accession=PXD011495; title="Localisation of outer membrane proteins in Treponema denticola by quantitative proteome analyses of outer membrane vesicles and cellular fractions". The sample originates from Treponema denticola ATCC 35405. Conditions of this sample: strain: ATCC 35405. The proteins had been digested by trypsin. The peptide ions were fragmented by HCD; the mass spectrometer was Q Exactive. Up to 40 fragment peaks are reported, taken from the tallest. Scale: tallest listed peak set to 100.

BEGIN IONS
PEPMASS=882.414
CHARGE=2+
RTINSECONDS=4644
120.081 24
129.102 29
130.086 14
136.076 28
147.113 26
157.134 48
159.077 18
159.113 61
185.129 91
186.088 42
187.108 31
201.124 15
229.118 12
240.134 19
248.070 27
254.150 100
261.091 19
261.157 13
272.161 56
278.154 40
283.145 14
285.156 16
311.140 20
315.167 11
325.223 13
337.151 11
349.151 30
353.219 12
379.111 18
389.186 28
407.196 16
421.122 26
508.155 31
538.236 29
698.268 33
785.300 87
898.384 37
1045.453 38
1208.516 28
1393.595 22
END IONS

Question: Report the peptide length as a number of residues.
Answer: Length: 15 residues.

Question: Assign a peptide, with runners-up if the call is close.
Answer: IASVGQYFISC[+57.0215]MEMK (99%)

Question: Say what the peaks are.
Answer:
| m/z | ion |
|---|---|
| 147.113 | y1 |
| 278.154 | y2 |
| 407.196 | y3 |
| 538.236 | y4 |
| 698.268 | y5 |
| 785.300 | y6 |
| 898.384 | y7 |
| 1045.453 | y8 |
| 1208.516 | y9 |
| 1393.595 | y11 |
| 185.129 | b2 |
| 272.161 | b3 |
| 129.102 | y1-H2O |
| 130.086 | y1-NH3 |
| 389.186 | y3-H2O |
| 254.150 | b3-H2O |
| 353.219 | b4-H2O |
| 157.134 | a2 |
| 159.077 | internal AS |
| 159.113 | internal SV-CO |
| 186.088 | internal GQ |
| 187.108 | internal SV |
| 201.124 | internal IS |
| 248.070 | internal SC[+57.0215] |
| 261.091 | internal ME |
| 283.145 | internal YF-CO |
| 285.156 | internal VGQ |
| 311.140 | internal YF |
| 315.167 | internal ASVG |
| 349.151 | internal GQY |
| 379.111 | internal SC[+57.0215]M |
| 421.122 | internal C[+57.0215]ME |
| 508.155 | internal SC[+57.0215]ME |
| 120.081 | immonium F |
| 136.076 | immonium Y |

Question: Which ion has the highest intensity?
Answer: The peak at m/z 254.150 is assigned to b3-H2O, which represents the first 3 residues (IAS), charge 1+ after loss of water.